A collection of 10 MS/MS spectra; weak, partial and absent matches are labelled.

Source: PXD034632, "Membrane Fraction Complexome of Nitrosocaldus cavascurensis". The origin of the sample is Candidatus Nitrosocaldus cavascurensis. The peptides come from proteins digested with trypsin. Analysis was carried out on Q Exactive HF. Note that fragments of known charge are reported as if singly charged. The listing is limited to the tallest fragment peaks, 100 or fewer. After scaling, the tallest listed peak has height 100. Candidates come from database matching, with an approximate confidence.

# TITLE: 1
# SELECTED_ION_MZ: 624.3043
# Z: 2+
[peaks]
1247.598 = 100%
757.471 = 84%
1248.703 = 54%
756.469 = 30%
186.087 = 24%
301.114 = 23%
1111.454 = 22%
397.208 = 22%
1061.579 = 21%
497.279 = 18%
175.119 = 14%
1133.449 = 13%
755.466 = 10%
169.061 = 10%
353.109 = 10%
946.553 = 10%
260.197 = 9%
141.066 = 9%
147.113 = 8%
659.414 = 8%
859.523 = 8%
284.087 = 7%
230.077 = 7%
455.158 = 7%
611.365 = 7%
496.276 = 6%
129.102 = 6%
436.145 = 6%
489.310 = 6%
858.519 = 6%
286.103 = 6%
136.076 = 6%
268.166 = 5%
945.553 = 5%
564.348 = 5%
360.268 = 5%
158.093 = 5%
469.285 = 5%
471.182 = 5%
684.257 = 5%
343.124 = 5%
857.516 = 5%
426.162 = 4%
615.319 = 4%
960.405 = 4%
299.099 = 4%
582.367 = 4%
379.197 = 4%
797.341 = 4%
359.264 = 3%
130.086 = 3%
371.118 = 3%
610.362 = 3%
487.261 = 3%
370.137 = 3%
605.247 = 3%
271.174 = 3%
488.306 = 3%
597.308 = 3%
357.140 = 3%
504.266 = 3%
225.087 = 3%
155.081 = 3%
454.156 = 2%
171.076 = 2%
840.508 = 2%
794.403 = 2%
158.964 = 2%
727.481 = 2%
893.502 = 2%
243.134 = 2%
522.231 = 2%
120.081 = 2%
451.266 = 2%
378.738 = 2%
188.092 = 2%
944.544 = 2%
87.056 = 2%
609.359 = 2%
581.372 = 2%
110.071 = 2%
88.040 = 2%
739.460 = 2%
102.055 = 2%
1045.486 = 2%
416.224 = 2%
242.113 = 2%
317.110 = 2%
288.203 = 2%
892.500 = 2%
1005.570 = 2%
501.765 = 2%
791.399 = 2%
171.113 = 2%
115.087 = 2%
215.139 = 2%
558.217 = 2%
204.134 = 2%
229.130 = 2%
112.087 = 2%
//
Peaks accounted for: 1247.598: p, 175.119: y1, 136.076: immonium Y, 564.348: y4, 158.093: y1-NH3, 684.257: b6, 960.405: b8, 797.341: b7, 271.174: y2-NH3, 504.266: y8++, 794.403: y6, 451.266: y3, 88.040: immonium D, 102.055: immonium E, 288.203: y2, 112.087: immonium R-NH3
Top candidate: [-17.0265]-QEGRDDLYLR
Posterior probability: 90%
Competing matches: none
Precursor mass error: -0.1 ppm
From protein: Putative iron-sulfur cluster insertion protein ErpA (erpA, A0A2K5ASN4)
Residues the ladder does not order: Q1-E2, G3-R4

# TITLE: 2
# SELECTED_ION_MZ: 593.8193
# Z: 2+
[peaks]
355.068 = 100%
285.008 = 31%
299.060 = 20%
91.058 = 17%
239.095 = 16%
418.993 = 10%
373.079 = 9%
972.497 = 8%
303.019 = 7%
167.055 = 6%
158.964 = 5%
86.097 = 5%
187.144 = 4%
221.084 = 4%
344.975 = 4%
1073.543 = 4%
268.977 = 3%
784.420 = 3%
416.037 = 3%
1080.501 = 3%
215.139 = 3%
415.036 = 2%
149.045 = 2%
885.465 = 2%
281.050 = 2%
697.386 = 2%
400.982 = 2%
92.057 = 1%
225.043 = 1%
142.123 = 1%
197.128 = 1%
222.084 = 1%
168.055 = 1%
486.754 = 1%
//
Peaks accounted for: 972.497: y9, 86.097: immonium L/I, 187.144: a2, 1073.543: y10, 784.420: y7, 215.139: b2, 885.465: y8, 697.386: y6, 197.128: b2-H2O, 486.754: y9++
Top candidate: LTSTSTTGKYK
Posterior probability: 90%
Competing matches: none
Precursor mass error: -0.1 ppm
From protein: Peptide/opine/nickel ABC uptake transporter, substrate-binding protein (NCAV_0776, A0A2K5AQR5)
Residues the ladder does not order: T6-K11

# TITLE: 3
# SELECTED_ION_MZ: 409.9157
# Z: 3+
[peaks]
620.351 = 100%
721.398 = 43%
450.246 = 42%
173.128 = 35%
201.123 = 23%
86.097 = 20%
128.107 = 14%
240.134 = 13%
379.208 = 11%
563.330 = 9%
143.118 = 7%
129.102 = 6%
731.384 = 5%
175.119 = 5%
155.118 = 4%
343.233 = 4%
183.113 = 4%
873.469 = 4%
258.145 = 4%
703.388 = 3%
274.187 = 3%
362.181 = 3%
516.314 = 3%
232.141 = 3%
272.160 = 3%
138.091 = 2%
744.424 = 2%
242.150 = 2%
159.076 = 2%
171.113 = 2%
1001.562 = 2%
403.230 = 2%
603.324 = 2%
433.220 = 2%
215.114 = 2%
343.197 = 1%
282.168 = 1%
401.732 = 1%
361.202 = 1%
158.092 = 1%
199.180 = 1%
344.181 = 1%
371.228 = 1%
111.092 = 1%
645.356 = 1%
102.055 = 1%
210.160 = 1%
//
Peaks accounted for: 86.097: immonium L/I, 175.119: y1, 873.469: y7, 274.187: y2, 516.314: y4, 744.424: y6, 1001.562: y8, 403.230: y3, 158.092: y1-NH3, 199.180: a2, 645.356: y5, 102.055: immonium E
Top candidate: ILKEVELEVR
Posterior probability: 90%
Competing matches: none
Precursor mass error: +1.5 ppm
From protein: Putative radical SAM domain protein (NCAV_1276, A0A2K5AS20)
Residues the ladder does not order: none

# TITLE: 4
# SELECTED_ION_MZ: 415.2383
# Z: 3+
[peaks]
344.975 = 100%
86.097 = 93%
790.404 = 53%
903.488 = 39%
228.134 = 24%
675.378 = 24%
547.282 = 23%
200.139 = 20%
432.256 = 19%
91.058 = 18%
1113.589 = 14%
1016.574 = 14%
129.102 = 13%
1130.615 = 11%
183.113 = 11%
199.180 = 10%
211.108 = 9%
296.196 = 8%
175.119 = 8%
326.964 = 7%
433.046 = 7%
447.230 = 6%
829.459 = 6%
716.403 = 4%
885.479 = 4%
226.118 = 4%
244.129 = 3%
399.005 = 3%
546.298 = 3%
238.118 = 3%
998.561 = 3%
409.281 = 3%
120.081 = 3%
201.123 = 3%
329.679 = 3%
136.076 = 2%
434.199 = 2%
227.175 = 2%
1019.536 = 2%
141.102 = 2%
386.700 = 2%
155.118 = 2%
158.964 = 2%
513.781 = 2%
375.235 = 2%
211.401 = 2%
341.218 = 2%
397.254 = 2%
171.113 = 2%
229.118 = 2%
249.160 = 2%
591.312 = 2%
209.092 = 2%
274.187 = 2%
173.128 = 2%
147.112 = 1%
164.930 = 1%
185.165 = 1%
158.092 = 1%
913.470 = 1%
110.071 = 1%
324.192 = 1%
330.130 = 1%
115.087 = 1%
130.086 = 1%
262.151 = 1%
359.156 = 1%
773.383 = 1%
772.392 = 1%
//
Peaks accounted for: 86.097: immonium L/I, 790.404: y7, 903.488: y8, 228.134: b2, 675.378: y6, 547.282: y5, 200.139: a2, 432.256: y4, 1113.589: y10-NH3, 1016.574: y9, 1130.615: y10, 183.113: internal-TV-H2O, 199.180: internal-II-CO, 211.108: b2-NH3, 175.119: y1, 885.479: y8-H2O, 244.129: internal-DK, 998.561: y9-H2O, 201.123: internal-TV, 329.679: y6-NH3++, 227.175: internal-II, 386.700: y7-H2O++, 375.235: y3, 341.218: b3, 229.118: internal-ID, 274.187: y2, 173.128: internal-TV-CO, 158.092: y1-NH3, 324.192: b3-NH3, 359.156: internal-DKD, 773.383: y7-NH3, 772.392: y7-H2O
Top candidate: LNIIDKDGTVR
Posterior probability: 99%
Competing matches: none
Precursor mass error: -0.1 ppm
From protein: Quinoprotein glucose dehydrogenase (NCAV_0169, A0A2K5AP33)
Residues the ladder does not order: none

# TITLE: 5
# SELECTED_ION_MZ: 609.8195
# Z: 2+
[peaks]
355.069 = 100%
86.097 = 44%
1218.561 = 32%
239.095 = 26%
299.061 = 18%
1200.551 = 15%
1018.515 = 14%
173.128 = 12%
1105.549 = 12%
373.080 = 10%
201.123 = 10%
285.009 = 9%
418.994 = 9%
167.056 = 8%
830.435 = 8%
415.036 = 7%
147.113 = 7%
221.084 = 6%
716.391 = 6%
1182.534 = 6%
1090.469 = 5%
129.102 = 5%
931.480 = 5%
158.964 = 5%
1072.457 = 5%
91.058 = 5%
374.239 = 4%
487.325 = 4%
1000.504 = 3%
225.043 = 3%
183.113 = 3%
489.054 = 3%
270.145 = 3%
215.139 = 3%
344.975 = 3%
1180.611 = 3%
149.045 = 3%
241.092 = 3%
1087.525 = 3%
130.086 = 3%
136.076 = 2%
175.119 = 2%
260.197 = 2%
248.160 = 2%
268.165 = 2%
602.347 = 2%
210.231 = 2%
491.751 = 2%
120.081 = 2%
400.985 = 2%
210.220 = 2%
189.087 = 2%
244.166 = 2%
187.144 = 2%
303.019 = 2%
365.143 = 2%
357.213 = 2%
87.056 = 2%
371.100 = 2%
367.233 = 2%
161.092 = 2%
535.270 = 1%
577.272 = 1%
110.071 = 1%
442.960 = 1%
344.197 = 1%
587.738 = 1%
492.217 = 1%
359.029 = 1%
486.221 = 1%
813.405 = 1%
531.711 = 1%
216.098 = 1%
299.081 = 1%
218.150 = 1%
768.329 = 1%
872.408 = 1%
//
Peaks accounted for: 86.097: immonium L/I, 1018.515: y9, 173.128: a2, 1105.549: y10, 201.123: b2, 830.435: y7, 147.113: y1, 716.391: y6, 129.102: y1-H2O, 931.480: y8, 374.239: y3, 487.325: y4, 1000.504: y9-H2O, 183.113: b2-H2O, 270.145: b3-H2O, 130.086: y1-NH3, 260.197: y2, 602.347: y5, 357.213: y3-NH3, 87.056: immonium N, 486.221: b5-NH3, 813.405: y7-NH3
Top candidate: ISSTNNDLNLK
Posterior probability: 99%
Competing matches: none
Precursor mass error: -0.6 ppm
From protein: Uncharacterized protein (NCAV_0371, A0A2K5APK4)
Residues the ladder does not order: none

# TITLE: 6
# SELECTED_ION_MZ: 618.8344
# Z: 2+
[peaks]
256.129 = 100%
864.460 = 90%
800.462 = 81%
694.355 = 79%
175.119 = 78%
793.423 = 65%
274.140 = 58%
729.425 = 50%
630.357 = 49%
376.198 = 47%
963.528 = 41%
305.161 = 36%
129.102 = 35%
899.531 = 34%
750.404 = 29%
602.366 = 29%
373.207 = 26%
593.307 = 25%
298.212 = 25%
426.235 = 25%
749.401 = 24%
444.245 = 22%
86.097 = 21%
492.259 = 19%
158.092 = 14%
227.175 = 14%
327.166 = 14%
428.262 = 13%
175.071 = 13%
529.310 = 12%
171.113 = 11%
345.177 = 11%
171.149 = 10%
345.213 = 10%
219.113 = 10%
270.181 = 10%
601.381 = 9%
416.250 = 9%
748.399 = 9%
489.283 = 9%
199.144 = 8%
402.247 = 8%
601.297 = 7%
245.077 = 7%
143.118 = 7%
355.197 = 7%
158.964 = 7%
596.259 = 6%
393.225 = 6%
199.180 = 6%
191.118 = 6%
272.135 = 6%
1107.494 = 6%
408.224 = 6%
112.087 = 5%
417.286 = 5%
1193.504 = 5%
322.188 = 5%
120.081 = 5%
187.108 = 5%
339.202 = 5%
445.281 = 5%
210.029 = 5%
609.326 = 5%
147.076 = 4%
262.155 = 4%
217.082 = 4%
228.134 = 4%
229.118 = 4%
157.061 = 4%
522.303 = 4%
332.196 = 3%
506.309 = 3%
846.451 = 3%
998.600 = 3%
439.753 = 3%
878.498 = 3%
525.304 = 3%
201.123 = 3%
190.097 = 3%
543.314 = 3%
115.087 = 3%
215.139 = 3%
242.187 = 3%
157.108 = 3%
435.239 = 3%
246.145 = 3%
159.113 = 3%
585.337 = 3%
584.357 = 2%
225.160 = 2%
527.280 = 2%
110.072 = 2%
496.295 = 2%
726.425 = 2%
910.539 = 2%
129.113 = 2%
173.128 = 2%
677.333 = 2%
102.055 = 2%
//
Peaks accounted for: 256.129: b3-H2O, 864.460: y8, 800.462: y8-CH4SO, 694.355: y6, 175.119: y1, 793.423: y7, 274.140: b3, 729.425: y7-CH4SO, 630.357: y6-CH4SO, 963.528: y9, 899.531: y9-CH4SO, 373.207: b4, 593.307: y5, 426.235: b5-H2O, 444.245: b5, 86.097: immonium L/I, 492.259: y4, 158.092: y1-NH3, 428.262: y4-CH4SO, 175.071: b2, 529.310: y5-CH4SO, 171.113: internal-VA, 171.149: internal-VV-CO, 345.213: a4, 270.181: internal-VVA, 416.250: a5, 199.144: internal-VV, 143.118: internal-VA-CO, 355.197: b4-H2O, 112.087: immonium R-NH3, 187.108: internal-SV, 147.076: a2, 157.061: b2-H2O, 846.451: y8-H2O, 998.600: y10-CH4SO, 525.304: b6-H2O, 201.123: internal-VT, 543.314: b6, 157.108: y1-H2O, 435.239: y3, 246.145: a3, 159.113: internal-SV-CO, 129.113: immonium R, 173.128: internal-VT-CO, 677.333: y6-NH3
Top candidate: SSVVAVTTGLM[+15.9949]R
Posterior probability: 99%
Competing matches: none
Precursor mass error: -0.1 ppm
From protein: Protease HtpX homolog (htpX, A0A2K5AS29)
Residues the ladder does not order: L10-M11

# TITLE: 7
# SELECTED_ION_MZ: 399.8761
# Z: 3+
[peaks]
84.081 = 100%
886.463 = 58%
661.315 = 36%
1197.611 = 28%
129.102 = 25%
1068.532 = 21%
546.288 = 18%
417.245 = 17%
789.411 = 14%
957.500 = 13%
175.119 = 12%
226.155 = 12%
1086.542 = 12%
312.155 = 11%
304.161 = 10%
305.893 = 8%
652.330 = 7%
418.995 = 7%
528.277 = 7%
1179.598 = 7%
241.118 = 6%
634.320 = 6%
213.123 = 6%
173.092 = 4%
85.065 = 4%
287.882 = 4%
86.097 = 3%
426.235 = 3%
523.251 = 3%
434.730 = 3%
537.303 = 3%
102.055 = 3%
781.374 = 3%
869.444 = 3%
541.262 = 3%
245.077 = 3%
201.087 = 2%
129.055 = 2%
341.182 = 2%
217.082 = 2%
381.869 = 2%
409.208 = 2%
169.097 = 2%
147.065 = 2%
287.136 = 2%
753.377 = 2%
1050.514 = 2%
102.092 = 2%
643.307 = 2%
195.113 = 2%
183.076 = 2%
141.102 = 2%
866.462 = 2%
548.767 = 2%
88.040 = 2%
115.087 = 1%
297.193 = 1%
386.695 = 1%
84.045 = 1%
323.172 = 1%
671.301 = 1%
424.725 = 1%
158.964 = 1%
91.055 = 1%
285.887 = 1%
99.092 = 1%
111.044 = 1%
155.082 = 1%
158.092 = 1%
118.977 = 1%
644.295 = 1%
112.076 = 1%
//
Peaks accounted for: 886.463: y7-NH3, 1197.611: p, 175.119: y1, 86.097: immonium L/I, 1050.514: y8, 84.045: immonium Q-NH3, 158.092: y1-NH3
Top candidate: FM[+15.9949]NQIIM[+15.9949]LR
Posterior probability: 60%
Competing matches: IFSERM[+15.9949]IER picked at isotope +1 (confidence 10%)
More than one sequence is compatible with the scan.

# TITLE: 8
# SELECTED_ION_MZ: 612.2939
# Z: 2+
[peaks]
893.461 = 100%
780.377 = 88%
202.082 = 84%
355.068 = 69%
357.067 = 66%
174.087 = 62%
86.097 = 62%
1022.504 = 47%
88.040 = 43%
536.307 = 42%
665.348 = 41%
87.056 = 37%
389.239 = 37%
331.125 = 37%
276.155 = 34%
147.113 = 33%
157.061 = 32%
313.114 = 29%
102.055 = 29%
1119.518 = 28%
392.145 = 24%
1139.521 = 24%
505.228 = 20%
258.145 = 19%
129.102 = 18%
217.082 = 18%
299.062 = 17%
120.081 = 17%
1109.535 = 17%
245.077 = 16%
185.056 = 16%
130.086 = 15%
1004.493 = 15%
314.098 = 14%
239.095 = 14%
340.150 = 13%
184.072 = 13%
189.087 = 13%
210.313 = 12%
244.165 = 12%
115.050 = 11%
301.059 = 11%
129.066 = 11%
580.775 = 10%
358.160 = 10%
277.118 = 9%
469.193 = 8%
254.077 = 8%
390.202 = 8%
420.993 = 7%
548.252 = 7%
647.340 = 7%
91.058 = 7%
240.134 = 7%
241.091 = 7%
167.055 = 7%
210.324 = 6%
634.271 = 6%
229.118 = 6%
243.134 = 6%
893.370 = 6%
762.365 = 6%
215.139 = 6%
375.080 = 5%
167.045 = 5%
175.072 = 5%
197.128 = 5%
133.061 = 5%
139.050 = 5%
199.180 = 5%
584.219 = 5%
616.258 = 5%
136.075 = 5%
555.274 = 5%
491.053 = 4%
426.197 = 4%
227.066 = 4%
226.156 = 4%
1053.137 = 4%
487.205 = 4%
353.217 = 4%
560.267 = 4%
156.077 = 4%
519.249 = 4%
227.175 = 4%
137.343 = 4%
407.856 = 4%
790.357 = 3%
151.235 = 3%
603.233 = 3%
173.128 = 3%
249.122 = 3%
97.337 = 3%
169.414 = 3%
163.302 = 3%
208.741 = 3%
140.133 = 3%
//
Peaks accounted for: 893.461: y7, 780.377: y6, 202.082: b2, 174.087: a2, 86.097: immonium L/I, 1022.504: y8, 88.040: immonium D, 536.307: y4, 665.348: y5, 87.056: a1, 389.239: y3, 331.125: b3, 276.155: y2, 147.113: y1, 313.114: b3-H2O, 102.055: immonium E, 392.145: internal-DEF, 505.228: internal-LDEF, 258.145: y2-H2O, 129.102: y1-H2O, 217.082: internal-SE, 120.081: immonium F, 1109.535: y9, 245.077: internal-DE, 185.056: b2-NH3, 130.086: y1-NH3, 1004.493: y8-H2O, 314.098: b3-NH3, 340.150: internal-ELD-H2O, 184.072: b2-H2O, 189.087: internal-SE-CO, 358.160: internal-ELD, 277.118: internal-EF, 390.202: internal-EFL, 647.340: y5-H2O, 229.118: internal-LD, 243.134: internal-EL, 762.365: y6-H2O, 215.139: internal-EL-CO, 555.274: y9++, 426.197: b4-H2O, 227.066: internal-DE-H2O, 487.205: internal-ELDE, 519.249: internal-EFLE, 249.122: internal-EF-CO
Top candidate: NSELDEFLEK
Posterior probability: 99%
Competing matches: none
Precursor mass error: +1.2 ppm
From protein: Small ribosomal subunit protein uS3 (rps3p, A0A2K5AQV1)
Residues the ladder does not order: none

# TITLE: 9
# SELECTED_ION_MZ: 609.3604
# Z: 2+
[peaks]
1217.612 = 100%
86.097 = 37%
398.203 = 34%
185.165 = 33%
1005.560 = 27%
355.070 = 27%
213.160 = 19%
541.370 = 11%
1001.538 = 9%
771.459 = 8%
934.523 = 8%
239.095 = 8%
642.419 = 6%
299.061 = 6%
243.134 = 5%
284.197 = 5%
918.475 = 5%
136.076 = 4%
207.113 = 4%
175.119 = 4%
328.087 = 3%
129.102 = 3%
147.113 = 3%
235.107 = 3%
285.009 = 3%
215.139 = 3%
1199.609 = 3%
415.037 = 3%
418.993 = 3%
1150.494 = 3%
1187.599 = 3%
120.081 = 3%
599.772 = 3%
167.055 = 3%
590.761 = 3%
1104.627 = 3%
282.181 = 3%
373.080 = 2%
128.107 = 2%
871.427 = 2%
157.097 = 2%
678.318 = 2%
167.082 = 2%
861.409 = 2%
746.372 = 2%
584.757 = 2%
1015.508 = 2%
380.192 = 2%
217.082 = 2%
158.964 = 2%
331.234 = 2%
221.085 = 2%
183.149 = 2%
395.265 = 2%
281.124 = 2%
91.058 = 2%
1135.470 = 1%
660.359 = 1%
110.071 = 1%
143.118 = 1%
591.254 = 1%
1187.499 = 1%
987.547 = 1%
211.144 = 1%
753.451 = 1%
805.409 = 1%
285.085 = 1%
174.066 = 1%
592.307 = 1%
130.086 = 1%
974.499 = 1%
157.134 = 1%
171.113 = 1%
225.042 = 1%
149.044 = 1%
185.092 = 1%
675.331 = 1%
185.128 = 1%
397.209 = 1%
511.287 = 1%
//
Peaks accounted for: 86.097: immonium L/I, 185.165: a2, 1005.560: y9, 213.160: b2, 541.370: y5, 771.459: y7, 934.523: y8, 642.419: y6, 284.197: b3, 136.076: immonium Y, 129.102: y1-H2O, 147.113: y1, 1104.627: y10, 282.181: internal-PLA, 331.234: y3, 395.265: internal-PLAL, 987.547: y9-H2O, 753.451: y7-H2O, 130.086: y1-NH3
Top candidate: IVAYETPLALK
Posterior probability: 99%
Competing matches: none
Precursor mass error: -0.4 ppm
From protein: ATPase component (HGP, A0A2K5AS36)
Residues the ladder does not order: P7-L8, A9-L10

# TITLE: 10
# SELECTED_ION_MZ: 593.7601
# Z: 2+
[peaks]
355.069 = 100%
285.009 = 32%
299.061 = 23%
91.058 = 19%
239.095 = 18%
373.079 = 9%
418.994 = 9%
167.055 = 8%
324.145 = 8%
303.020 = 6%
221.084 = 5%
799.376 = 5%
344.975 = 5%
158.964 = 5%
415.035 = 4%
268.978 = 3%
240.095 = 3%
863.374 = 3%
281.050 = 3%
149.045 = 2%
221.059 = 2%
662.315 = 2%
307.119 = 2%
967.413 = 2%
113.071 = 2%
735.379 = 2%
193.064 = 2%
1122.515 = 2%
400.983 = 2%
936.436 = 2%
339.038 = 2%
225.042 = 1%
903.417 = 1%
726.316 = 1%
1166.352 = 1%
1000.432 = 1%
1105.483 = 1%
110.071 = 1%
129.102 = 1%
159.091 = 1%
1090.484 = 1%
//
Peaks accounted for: 324.145: b2, 799.376: y7-CH4SO, 863.374: y7, 662.315: y6-CH4SO, 936.436: y8-CH4SO, 726.316: y6, 1000.432: y8, 110.071: immonium H, 129.102: y1-H2O, 159.091: immonium W
Top candidate: WHHGIM[+15.9949]M[+15.9949]DK
Posterior probability: 90%
Competing matches: none
Precursor mass error: -0.2 ppm
From protein: Peptide/opine/nickel ABC uptake transporter, substrate-binding protein (NCAV_0776, A0A2K5AQR5)
Residues the ladder does not order: G4-K9